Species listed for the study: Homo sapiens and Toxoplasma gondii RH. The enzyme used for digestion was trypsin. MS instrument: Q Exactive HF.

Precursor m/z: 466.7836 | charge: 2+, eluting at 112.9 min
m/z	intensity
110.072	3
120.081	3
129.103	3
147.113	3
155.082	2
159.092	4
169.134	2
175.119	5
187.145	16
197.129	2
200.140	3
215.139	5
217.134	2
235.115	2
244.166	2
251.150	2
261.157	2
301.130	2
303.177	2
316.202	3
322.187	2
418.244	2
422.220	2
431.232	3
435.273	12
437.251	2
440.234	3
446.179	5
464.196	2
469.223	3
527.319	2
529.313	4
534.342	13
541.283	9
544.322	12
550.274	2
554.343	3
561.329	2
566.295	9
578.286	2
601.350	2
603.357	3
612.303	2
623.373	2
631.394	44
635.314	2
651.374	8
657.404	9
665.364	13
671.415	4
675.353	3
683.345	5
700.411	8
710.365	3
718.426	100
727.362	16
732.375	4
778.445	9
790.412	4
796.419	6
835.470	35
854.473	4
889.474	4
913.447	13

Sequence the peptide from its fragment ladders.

The neutral mass calculated from the precursor m/z 466.7836 and charge 2+ is 931.553 Da.

y ions in order from the C-terminus, measured from water plus a proton (19.018):
y1 175.119: +156.101 = R
y2 322.187: +147.068 = F
y3 435.273: +113.086 = L/I
y4 534.342: +99.069 = V
y5 631.394: +97.052 = P
y6 718.426: +87.032 = S
Spacing between the final y ion and MH+: 214.13 = tentatively L/I + T, order unknown

The steps fix [214.13]SPVLFR, where a mass stands for residues that they leave open. Read L as L or I.

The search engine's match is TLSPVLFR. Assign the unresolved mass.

214.13 = TL (calculated 214.132)
Calculated mass 931.549 Da; observed 931.553 Da.

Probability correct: 99%
Peak annotations:
175.119  y1
322.187  y2
435.273  y3
534.342  y4
631.394  y5
316.202  y5 2+
718.426  y6
215.139  b2
418.244  y3-NH3
700.411  y6-H2O
197.129  b2-H2O
187.145  a2
120.081  Imm-F
Probably co-isolated: QNPFWWTHQR, 3+, precursor 467.23. Ions: y2 303.177, y3 440.234, y4 541.283, y5 727.362, y6 913.447